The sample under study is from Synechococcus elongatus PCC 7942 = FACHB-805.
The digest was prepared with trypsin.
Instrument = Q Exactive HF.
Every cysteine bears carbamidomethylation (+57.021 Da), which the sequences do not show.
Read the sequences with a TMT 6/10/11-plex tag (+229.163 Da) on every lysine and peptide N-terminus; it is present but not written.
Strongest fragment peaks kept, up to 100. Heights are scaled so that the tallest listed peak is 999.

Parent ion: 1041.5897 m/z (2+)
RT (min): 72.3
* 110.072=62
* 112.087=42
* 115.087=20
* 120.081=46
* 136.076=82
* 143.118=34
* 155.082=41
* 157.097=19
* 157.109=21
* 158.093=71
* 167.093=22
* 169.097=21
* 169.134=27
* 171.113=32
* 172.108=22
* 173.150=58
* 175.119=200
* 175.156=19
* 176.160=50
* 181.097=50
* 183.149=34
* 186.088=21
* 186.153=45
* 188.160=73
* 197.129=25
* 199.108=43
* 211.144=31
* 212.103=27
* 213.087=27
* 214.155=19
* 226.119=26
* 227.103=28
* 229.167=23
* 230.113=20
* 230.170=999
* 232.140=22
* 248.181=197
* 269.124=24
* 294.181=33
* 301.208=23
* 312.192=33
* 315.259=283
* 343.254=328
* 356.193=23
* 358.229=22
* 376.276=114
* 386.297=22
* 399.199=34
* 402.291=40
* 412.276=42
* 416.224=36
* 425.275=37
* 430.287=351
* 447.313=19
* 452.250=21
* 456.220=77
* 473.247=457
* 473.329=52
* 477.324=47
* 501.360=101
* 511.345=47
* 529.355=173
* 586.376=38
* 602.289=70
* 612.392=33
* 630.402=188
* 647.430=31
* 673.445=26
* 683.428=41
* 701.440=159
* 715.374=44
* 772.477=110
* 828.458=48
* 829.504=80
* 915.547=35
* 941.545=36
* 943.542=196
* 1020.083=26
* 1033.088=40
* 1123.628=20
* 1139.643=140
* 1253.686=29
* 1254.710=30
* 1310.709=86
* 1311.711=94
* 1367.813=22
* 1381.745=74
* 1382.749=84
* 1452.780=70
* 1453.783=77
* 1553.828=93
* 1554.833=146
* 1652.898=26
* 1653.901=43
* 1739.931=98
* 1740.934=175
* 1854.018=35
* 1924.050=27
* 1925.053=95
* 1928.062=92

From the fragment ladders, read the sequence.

The precursor's neutral mass is 2081.165 Da, given m/z 1041.5897 and charge 2+.

y ions: C-terminus first, starting mass water plus a proton (19.018):
y1 175.119: +156.101 = R
y2 232.140: +57.021 = G
y4 416.224: +184.084 = a gap that could be P + S
y5 473.247: +57.023 = G
y6 602.289: +129.042 = E
y7 715.374: +113.085 = L/I
y8 828.458: +113.084 = L/I
y9 941.545: +113.087 = L/I
y11 1139.643: +198.098 = a gap that could be P + T
y12 1253.686: +114.043 = N
y13 1310.709: +57.023 = G
y14 1381.745: +71.036 = A
y15 1452.780: +71.035 = A
y16 1553.828: +101.048 = T
y17 1652.898: +99.070 = V
y18 1739.931: +87.033 = S
From the final y ion to the full peptide (MH+): 342.24 = L/I with the terminal +229.16

b series (read from the N-terminus; start 1.007, a proton):
b1 343.254: +342.247 = L/I with the terminal +229.16
b2 430.287: +87.033 = S
b3 529.355: +99.068 = V
b4 630.402: +101.047 = T
b5 701.440: +71.038 = A
b6 772.477: +71.037 = A
b7 829.504: +57.027 = G
b8 943.542: +114.038 = N
b? 1367.813: +424.271 = a gap of unknown composition

Combined: LSVTAAGN<198.098>LLLEG<184.084>GR. These steps give only the mass of each gap. I and L are not distinguished.

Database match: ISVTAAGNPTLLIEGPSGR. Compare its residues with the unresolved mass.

198.098 = PT (calculated 198.100)
184.084 = PS (calculated 184.085)
Total: 2081.168 Da calculated, 2081.165 Da from the precursor.

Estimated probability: 99%
Peak annotations:
175.119	y1 +R
232.140	y2 +G
416.224	y4 +PS
473.247	y5 +G
602.289	y6 +E
715.374	y7 +I
828.458	y8 +L
941.545	y9 +L
1139.643	y11 +PT
1253.686	y12 +N
1310.709	y13 +G
1381.745	y14 +A
1452.780	y15 +A
1553.828	y16 +T
1652.898	y17 +V
1739.931	y18 +S
343.254	b1 +I
430.287	b2 +S
529.355	b3 +V
630.402	b4 +T
701.440	b5 +A
772.477	b6 +A
829.504	b7 +G
943.542	b8 +N
1367.813	b12
157.109	y1-H2O
158.093	y1-NH3
399.199	y4-NH3
456.220	y5-NH3
412.276	b2-H2O
511.345	b3-H2O
612.392	b4-H2O
683.428	b5-H2O
1123.628	b10-H2O
315.259	a1
402.291	a2
501.360	a3
673.445	a5
915.547	a8
1033.088	parent-NH3 2+
155.082	internal GP
171.113	internal PT-CO
181.097	internal PT-H2O
199.108	internal PT
212.103	internal NP
269.124	internal GNP
294.181	internal PTL-H2O
312.192	internal PTL
425.275	internal PTLL
112.087	R-NH3 immonium
230.170	whole tag
1311.711	y13 isotope
1382.749	y14 isotope
1453.783	y15 isotope
1554.833	y16 isotope
1653.901	y17 isotope
1740.934	y18 isotope